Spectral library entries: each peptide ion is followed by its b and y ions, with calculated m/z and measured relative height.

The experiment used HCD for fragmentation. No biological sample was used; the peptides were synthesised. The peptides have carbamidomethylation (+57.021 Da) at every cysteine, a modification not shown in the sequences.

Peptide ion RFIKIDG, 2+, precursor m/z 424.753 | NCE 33
  191.066 29 <y2>
  273.182 2 <b4^2>
  304.150 2 <y3>
  304.177 6 <b2>
  329.724 23 <b5^2>
  387.237 17 <b6^2>
  417.261 34 <b3>
  432.245 4 <y4>
  545.356 100 <b4>
  658.440 15 <b5>

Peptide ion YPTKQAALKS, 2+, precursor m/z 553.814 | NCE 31
  234.145 37 <y2>
  261.123 13 <b2>
  347.229 5 <y3>
  362.171 5 <b3>
  423.756 11 <y8^2>
  472.282 100 <y9^2>
  490.266 9 <b4>
  501.293 38 <b9^2>
  617.362 12 <y6>
  618.325 6 <b5>
  689.362 13 <b6>
  745.457 12 <y7>
  760.399 23 <b7>
  846.504 34 <y8>
  873.483 67 <b8>
  943.557 11 <y9>

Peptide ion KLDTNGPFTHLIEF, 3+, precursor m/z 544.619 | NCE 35
  166.086 100 <y1>
  242.186 3 <b2>
  286.656 1 <b5^2>
  295.129 3 <y2>
  357.213 5 <b3>
  458.261 4 <b4>
  487.751 2 <b9^2>
  556.280 52 <b10^2>
  572.304 2 <b5>
  612.822 31 <b11^2>
  629.325 8 <b6>
  669.364 8 <b12^2>
  733.886 6 <b13^2>
  759.404 2 <y6>
  873.446 5 <b8>
  974.494 15 <b9>
  1111.553 5 <b10>

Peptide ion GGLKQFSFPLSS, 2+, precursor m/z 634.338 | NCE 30
  106.050 4 <y1>
  193.082 45 <y2>
  306.166 4 <y3>
  356.229 4 <b4>
  359.698 3 <b7^2>
  403.219 58 <y4>
  433.232 4 <b8^2>
  481.758 23 <b9^2>
  484.288 8 <b5>
  550.287 7 <y5>
  581.816 4 <b11^2>
  631.356 13 <b6>
  718.388 15 <b7>
  865.457 100 <b8>
  1075.594 18 <b10>

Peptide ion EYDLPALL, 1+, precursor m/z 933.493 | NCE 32
  245.186 34 <y2>
  293.113 4 <b2>
  316.223 3 <y3>
  408.140 49 <b3>
  413.276 100 <y4>
  521.224 9 <b4>
  526.360 6 <y5>
  618.277 4 <b5>
  689.314 24 <b6>
  802.398 7 <b7>

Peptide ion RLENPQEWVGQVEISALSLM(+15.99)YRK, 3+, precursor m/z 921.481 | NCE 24
  718.868 100 <b12^2>
  783.389 50 <b13^2>
  813.429 100 <y6>
  867.432 50 <b7>
  926.513 50 <y7>
  1053.511 50 <b8>
  1084.582 100 <y9>
  1152.580 50 <b9>
  1326.709 50 <y11>

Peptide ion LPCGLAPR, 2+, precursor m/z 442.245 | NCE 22
  211.144 13 <b2>
  272.172 2 <y2>
  337.176 13 <y6^2>
  343.209 4 <y3>
  371.175 3 <b3>
  385.703 100 <y7^2>
  428.196 1 <b4>
  456.293 2 <y4>
  513.314 11 <y5>
  541.280 1 <b5>
  673.345 33 <y6>
  770.398 7 <y7>

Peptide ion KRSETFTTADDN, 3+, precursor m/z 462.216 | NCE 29
  133.061 100 <y1>
  248.088 12 <y2>
  375.201 10 <b6^2>
  425.725 24 <b7^2>
  476.248 28 <b8^2>
  501.278 10 <b4>
  511.767 21 <b9^2>
  569.280 71 <b10^2>
  626.794 50 <b11^2>
  749.394 23 <b6>
  850.442 26 <b7>

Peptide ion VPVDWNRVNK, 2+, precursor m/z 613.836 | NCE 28
  147.113 12 <y1>
  197.128 15 <b2>
  261.156 2 <y2>
  411.224 5 <b4>
  515.775 7 <y8^2>
  564.301 100 <y9^2>
  630.368 5 <y5>
  816.448 12 <y6>
  931.474 20 <y7>
  966.516 5 <b8>
  1030.543 17 <y8>
  1080.558 5 <b9>
  1127.596 5 <y9>

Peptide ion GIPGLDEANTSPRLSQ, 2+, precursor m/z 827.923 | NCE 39
  147.076 17 <y1>
  171.113 13 <b2>
  234.108 9 <y2>
  268.166 53 <b3>
  325.187 11 <b4>
  503.294 7 <y4>
  600.346 76 <y5>
  687.378 61 <y6>
  742.871 8 <y14^2>
  788.426 63 <y7>
  902.469 76 <y8>
  973.506 100 <y9>
  1102.549 77 <y10>
  1217.576 80 <y11>
  1330.660 21 <y12>
  1387.681 60 <y13>
  1484.734 19 <y14>

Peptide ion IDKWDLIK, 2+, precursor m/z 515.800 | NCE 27
  147.113 61 <y1>
  229.118 32 <b2>
  260.197 12 <y2>
  357.213 8 <b3>
  373.281 25 <y3>
  386.205 2 <b6^2>
  401.745 95 <y6^2>
  459.258 100 <y7^2>
  488.308 14 <y4>
  543.293 10 <b4>
  658.320 24 <b5>
  674.387 76 <y5>
  771.404 38 <b6>
  802.482 65 <y6>
  884.488 31 <b7>
  917.509 88 <y7>

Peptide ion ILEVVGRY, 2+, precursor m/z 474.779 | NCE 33
  182.081 2 <y1>
  227.175 28 <b2>
  247.640 1 <y4^2>
  356.218 10 <b3>
  395.204 18 <y3>
  455.286 1 <b4>
  494.272 29 <y4>
  593.341 41 <y5>
  722.383 100 <y6>
  835.467 26 <y7>

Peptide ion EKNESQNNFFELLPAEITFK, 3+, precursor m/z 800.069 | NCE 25
  395.229 2 <y3>
  403.226 20 <y7^2>
  459.768 3 <y8^2>
  472.707 1 <b8^2>
  501.230 2 <b4>
  508.313 2 <y4>
  546.241 4 <b9^2>
  588.262 1 <b5>
  619.775 3 <b10^2>
  637.356 1 <y5>
  684.297 17 <b11^2>
  708.393 2 <y6>
  716.321 1 <b6>
  740.839 18 <b12^2>
  797.381 6 <b13^2>
  805.445 100 <y7>
  918.529 13 <y8>
  944.407 2 <b8>
  1031.614 8 <y9>
  1091.475 3 <b9>
  1160.656 7 <y10>
  1238.544 2 <b10>
  1307.725 4 <y11>
  1367.586 3 <b11>
  1480.670 3 <b12>
  1593.754 2 <b13>